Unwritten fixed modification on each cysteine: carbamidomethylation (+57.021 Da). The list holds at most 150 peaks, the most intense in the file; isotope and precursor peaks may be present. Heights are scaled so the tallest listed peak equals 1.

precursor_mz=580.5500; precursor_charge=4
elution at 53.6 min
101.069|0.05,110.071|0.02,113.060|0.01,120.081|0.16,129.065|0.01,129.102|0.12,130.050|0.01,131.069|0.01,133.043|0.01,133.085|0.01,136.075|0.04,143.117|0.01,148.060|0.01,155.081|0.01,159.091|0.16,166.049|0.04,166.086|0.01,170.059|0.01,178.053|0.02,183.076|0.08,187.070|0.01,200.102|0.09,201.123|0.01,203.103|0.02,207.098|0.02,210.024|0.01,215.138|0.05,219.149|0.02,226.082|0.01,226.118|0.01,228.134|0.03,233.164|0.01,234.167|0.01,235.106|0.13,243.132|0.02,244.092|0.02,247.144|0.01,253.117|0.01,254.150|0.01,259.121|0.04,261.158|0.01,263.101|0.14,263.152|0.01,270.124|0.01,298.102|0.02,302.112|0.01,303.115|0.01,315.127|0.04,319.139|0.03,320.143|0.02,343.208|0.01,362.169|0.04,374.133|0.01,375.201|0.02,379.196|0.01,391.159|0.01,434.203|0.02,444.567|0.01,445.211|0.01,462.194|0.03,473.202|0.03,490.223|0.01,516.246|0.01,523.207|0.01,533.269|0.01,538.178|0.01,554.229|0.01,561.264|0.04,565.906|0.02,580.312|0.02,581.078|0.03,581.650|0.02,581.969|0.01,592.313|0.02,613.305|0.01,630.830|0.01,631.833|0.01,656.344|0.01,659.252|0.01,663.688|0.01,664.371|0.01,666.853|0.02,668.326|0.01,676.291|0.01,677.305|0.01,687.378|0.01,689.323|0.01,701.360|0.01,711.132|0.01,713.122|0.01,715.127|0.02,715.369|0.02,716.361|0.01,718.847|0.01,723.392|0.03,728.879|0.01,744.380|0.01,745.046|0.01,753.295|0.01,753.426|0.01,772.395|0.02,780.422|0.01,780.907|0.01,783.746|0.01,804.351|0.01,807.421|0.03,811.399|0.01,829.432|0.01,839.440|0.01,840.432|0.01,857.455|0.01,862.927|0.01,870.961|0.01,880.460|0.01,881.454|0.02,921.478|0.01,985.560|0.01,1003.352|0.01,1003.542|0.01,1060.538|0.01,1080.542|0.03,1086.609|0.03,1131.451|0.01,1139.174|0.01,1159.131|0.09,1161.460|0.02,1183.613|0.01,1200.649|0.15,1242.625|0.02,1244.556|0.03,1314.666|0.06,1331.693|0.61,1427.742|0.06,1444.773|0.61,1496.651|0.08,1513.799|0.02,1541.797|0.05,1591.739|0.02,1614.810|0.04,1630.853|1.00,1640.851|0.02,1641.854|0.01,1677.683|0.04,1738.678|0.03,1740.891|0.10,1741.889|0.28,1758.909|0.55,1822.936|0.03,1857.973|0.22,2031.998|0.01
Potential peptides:
#1 AQDFVQWLMNTKRNRNNIA, 99%
Modified residues: none
Molecular formula: C100H159N33O29S
Calculated mass: 2318.1702 Da
Intensity explained: 72%
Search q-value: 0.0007
Peaks accounted for:
- 101.069: Q immonium
- 120.081: F immonium
- 159.091: W immonium
- 183.076: b2-NH3
- 200.102: b2
- 219.149: int FV-CO
- 228.134: int VQ
- 235.106: int DF-CO
- 244.092: int QD
- 247.144: int FV
- 263.101: int DF
- 298.102: b3-NH3
- 315.127: b3
- 362.169: int DFV
- 375.201: int FVQ
- 391.159: int QDF
- 434.203: a4
- 444.567: y11+++
- 462.194: b4
- 533.269: a5
- 561.264: b5
- 592.313: y10-NH3++
- 689.323: b6
- 701.360: y6
- 807.421: y13-NH3++
- 840.432: y7-NH3
- 857.455: y7
- 870.961: y14-H2O++
- 985.560: y8
- 1060.538: y17++
- 1086.609: y9
- 1183.613: y10-NH3
- 1200.649: y10
- 1314.666: y11-NH3
- 1331.693: y11
- 1427.742: y12-NH3
- 1444.773: y12
- 1630.853: y13
- 1740.891: y14-H2O
- 1741.889: y14-NH3
- 1758.909: y14
- 1857.973: y15

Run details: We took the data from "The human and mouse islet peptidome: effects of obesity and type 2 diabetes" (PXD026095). Species in the dataset: Homo sapiens and Mus musculus. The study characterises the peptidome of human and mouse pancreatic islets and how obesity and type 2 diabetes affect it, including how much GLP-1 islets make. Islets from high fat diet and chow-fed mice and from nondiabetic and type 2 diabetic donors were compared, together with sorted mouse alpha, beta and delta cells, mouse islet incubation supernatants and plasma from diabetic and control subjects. No digest: the peptides were measured without adding a protease. Instrument: Q Exactive.